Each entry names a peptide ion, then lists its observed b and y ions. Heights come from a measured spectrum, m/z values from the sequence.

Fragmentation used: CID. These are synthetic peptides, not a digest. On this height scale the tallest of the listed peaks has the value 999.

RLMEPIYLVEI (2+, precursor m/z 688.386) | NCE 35
261.145	63	y2
270.192	1	b2
314.168	1	b5^2
360.213	48	y3
370.710	1	b6^2
401.233	11	b3
452.241	21	b7^2
473.297	35	y4
508.784	285	b8^2
530.276	54	b4
558.318	664	b9^2
622.839	999	b10^2
627.328	5	b5
636.360	58	y5
740.412	91	b6
749.444	1	y6
846.497	28	y7
903.476	113	b7
975.540	4	y8
1016.560	206	b8
1106.580	2	y9
1115.628	319	b9
1244.671	40	b10

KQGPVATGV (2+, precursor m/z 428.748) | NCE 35
175.108	472	y2
206.121	4	b4^2
255.655	1	b5^2
257.161	115	b2
276.155	513	y3
291.174	7	b6^2
314.182	71	b3
341.698	63	b7^2
347.193	479	y4
370.208	338	b8^2
411.235	720	b4
446.261	29	y5
510.303	633	b5
543.314	103	y6
581.341	773	b6
600.335	350	y7
682.388	999	b7
728.394	9	y8
739.410	566	b8

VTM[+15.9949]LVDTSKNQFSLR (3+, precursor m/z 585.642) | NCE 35
175.119	6	y1
188.121	1	y3^2
201.123	46	b2
288.203	9	y2
325.685	7	y5^2
348.159	43	b3
375.235	61	y3
382.706	21	y6^2
446.754	24	y7^2
461.243	74	b4
490.270	40	y8^2
496.260	15	b9^2
522.303	120	y4
540.793	236	y9^2
553.282	335	b10^2
560.311	100	b5
598.307	240	y10^2
617.311	87	b11^2
647.841	239	y11^2
650.362	33	y5
675.338	40	b6
690.845	28	b12^2
704.383	519	y12^2
734.361	8	b13^2
764.405	67	y6
776.386	11	b7
777.901	999	y13^2
828.425	206	y14^2
863.418	11	b8
892.500	7	y7
979.532	2	y8
991.513	14	b9
1080.580	3	y9
1105.556	5	b10
1195.607	2	y10
1233.614	2	b11
1294.675	1	y11
1380.683	1	b12
1407.759	1	y12
1467.715	1	b13

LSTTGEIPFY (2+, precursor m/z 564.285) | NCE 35
182.081	278	y1
201.123	126	b2
302.171	760	b3
329.150	68	y2
403.219	91	b4
426.202	774	y3
460.240	111	b5
539.286	999	y4
589.283	809	b6
668.329	35	y5
702.367	780	b7
725.350	23	y6
799.420	21	b8
826.398	17	y7
927.446	49	y8
946.488	458	b9
1014.478	17	y9

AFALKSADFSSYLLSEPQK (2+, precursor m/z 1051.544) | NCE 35
372.224	167	y3
403.234	33	b4
501.267	121	y4
519.766	70	b10^2
531.329	67	b5
563.282	36	b11^2
576.301	23	y10^2
588.299	109	y5
618.361	96	b6
689.398	76	b7
701.356	211	b13^2
701.383	211	y6
707.348	44	y12^2
786.383	189	y14^2
801.414	249	b15^2
804.425	380	b8
814.467	187	y7
850.430	283	y15^2
914.462	309	b17^2
942.491	278	y17^2
951.493	391	b9
977.530	733	y8
978.491	342	b18^2
1016.025	999	y18^2
1038.526	257	b10
1064.562	80	y9
1125.557	74	b11
1151.594	496	y10
1288.621	124	b12
1298.663	555	y11
1401.705	112	b13
1413.690	292	y12
1484.727	428	y13
1514.789	172	b14
1571.759	673	y14
1601.821	120	b15
1699.854	85	y15
1730.864	392	b16
1812.938	14	y16
1827.916	35	b17
1883.975	14	y17
1955.975	20	b18

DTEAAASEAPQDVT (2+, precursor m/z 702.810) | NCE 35
217.082	7	b2
219.134	2	y2
334.161	5	y3
346.124	14	b3
417.162	36	b4
462.219	7	y4
488.199	109	b5
559.236	906	b6
559.272	906	y5
630.309	340	y6
646.268	85	b7
759.352	66	y7
775.310	277	b8
846.348	999	b9
846.384	999	y8
917.421	162	y9
943.400	5	b10
988.458	49	y10
1059.495	17	y11
1071.459	25	b11
1186.486	92	b12
1188.538	6	y12
1285.554	11	b13

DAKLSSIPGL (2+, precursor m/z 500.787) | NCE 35
187.071	4	b2
189.123	5	y2
258.145	1	b5^2
286.176	920	y3
315.166	9	b3
358.203	3	b7^2
399.260	22	y4
406.729	15	b8^2
428.250	16	b4
435.240	30	b9^2
443.274	3	y9^2
486.292	35	y5
515.282	60	b5
573.324	12	y6
602.314	21	b6
686.408	25	y7
715.398	999	b7
812.451	1	b8
814.503	16	y8
869.473	17	b9
885.540	1	y9

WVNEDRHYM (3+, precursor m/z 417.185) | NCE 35
150.058	53	y1
286.155	90	b2
303.644	177	y4^2
313.122	121	y2
361.158	385	y5^2
400.198	83	b3
425.679	68	y6^2
450.181	13	y3
469.217	115	b7^2
482.701	999	y7^2
529.241	37	b4
532.235	933	y8^2
550.749	63	b8^2
606.282	16	y4
644.267	24	b5
721.309	16	y5
800.369	2	b6
850.351	4	y6
937.427	4	b7